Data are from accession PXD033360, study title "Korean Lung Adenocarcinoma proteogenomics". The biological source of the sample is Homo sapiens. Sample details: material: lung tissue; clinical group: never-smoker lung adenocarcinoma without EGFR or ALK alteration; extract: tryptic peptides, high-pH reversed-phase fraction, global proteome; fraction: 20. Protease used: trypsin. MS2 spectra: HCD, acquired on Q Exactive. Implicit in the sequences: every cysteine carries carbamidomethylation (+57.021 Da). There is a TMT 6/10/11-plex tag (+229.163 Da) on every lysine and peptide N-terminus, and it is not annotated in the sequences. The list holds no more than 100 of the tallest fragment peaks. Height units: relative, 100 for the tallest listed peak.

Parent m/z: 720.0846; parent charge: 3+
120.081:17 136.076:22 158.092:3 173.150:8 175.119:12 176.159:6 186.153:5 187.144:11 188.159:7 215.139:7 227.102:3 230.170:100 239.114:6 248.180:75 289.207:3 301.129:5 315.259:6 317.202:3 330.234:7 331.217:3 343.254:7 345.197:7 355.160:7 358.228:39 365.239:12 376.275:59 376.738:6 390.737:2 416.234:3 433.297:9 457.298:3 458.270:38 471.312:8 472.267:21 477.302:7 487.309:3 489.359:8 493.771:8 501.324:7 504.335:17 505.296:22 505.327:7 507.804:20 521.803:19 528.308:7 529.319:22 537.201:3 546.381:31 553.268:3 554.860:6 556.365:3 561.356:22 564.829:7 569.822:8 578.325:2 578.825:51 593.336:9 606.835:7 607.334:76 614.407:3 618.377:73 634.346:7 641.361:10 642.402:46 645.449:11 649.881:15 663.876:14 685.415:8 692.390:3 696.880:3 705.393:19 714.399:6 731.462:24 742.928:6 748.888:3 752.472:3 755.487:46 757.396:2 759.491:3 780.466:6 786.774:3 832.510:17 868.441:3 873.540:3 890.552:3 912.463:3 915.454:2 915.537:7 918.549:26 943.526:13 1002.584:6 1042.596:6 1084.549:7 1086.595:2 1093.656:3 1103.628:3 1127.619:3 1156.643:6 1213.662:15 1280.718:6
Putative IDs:
1. EGLLLYHTENNVGLK, 90%
PTMs: only the fixed ones
Formula: C92[13C]8H162N22[15N]2O28
Calculated monoisotopic mass: 2157.2199 Da
Mass error: +5.6 ppm
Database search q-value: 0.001
Protein's organism: Homo sapiens
Residues whose order the peaks leave open: E1-G2
Marked peaks:
- 136.076: Imm-Y
- 230.170: intact tag
- 331.217: a1
- 376.275: y1
- 416.234: b2
- 489.359: y2
- 501.324: a3
- 528.308: b7^2
- 529.319: b3
- 546.381: y3
- 569.822: b8-H2O^2
- 614.407: a4
- 634.346: b9-H2O^2
- 642.402: b4
- 645.449: y4
- 714.399: precursor-NH3^3
- 748.888: b11-NH3^2
- 755.487: b5
- 757.396: b11^2
- 759.491: y5
- 873.540: y6
- 890.552: a6
- 918.549: b6
- 1002.584: y7
- 1086.595: y8-NH3
- 1103.628: y8